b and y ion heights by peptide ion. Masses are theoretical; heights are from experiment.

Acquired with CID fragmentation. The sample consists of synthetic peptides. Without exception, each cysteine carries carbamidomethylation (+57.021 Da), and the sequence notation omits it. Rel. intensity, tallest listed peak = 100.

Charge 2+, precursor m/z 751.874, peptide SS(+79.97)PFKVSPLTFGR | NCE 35
777.425 [100] y7
624.859 [86] y11^2
708.358 [70] y12^2
876.494 [59] y8
690.393 [39] y6
455.707 [35] b8^2
1151.657 [31] y10
512.249 [24] b9^2
502.798 [20] y9^2
1004.589 [18] y9
562.773 [14] b10^2
726.322 [12] b6
480.257 [11] y4
363.665 [9] b6^2
664.818 [9] b12^2
379.209 [8] y3
593.341 [7] y5
813.354 [7] b7
576.332 [6] y10^2
627.254 [6] b5
499.159 [4] b4
636.307 [4] b11^2
1328.629 [4] b12
232.140 [3] y2
352.090 [3] b3
345.700 [2] y6^2
1023.491 [2] b9
1271.607 [2] b11
389.216 [1] y7^2
438.751 [1] y8^2

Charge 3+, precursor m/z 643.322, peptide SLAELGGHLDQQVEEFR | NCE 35
864.421 [100] y15^2
707.839 [49] y12^2
580.273 [42] y4
625.312 [42] b12^2
674.846 [39] b13^2
764.381 [29] y13^2
679.341 [24] y5
828.902 [22] y14^2
514.287 [10] b5
401.203 [7] b4
451.230 [7] y3
561.283 [7] b11^2
201.123 [6] b2
571.309 [6] b6
765.389 [6] b8
803.889 [6] b15^2
807.400 [6] y6
322.187 [4] y2
383.198 [4] b8^2
468.233 [4] y7^2
525.746 [4] y8^2
739.368 [4] b14^2
272.160 [3] b3
404.203 [3] y6^2
497.254 [3] b10^2
582.288 [3] y9^2
878.473 [3] b9
993.500 [3] b10
877.423 [2] b16^2
1121.559 [2] b11
935.458 [1] y7
1050.485 [1] y8
1249.617 [1] b12

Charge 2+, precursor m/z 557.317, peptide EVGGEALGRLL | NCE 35
491.769 [100] b10^2
458.309 [75] y4
771.472 [57] y7
543.241 [51] b6
642.430 [33] y6
571.393 [31] y5
885.515 [29] y9
713.346 [22] b8
492.795 [19] y10^2
869.448 [19] b9
435.227 [18] b9^2
656.325 [18] b7
472.204 [17] b5
982.532 [16] b10
245.186 [14] y2
229.118 [12] b2
343.161 [10] b4
443.261 [9] y9^2
401.287 [8] y3
414.751 [7] y8^2
828.494 [5] y8
286.140 [4] b3
386.240 [3] y7^2
984.584 [2] y10

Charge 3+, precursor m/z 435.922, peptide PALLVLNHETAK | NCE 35
569.335 [100] y10^2
604.854 [60] y11^2
512.793 [32] y9^2
456.251 [18] y8^2
169.097 [16] b2
494.334 [16] b5
699.342 [11] y6
406.717 [10] y7^2
282.181 [9] b3
395.265 [9] b4
585.299 [9] y5
350.175 [7] y6^2
448.240 [7] y4
544.809 [7] b10^2
293.153 [6] y5^2
580.327 [5] b11^2
812.426 [5] y7
319.198 [4] y3
607.418 [4] b6
147.113 [3] y1
911.495 [3] y8
218.150 [1] y2
721.461 [1] b7

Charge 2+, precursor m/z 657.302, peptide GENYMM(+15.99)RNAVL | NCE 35
591.755 [100] b10^2
542.221 [18] b9^2
1083.435 [9] b9
564.270 [3] y9^2
572.352 [3] y5
850.427 [3] y7
898.355 [3] b7
231.170 [2] y2
719.387 [2] y6
449.681 [1] b7^2
742.253 [1] b6
1012.398 [1] b8
1013.491 [1] y8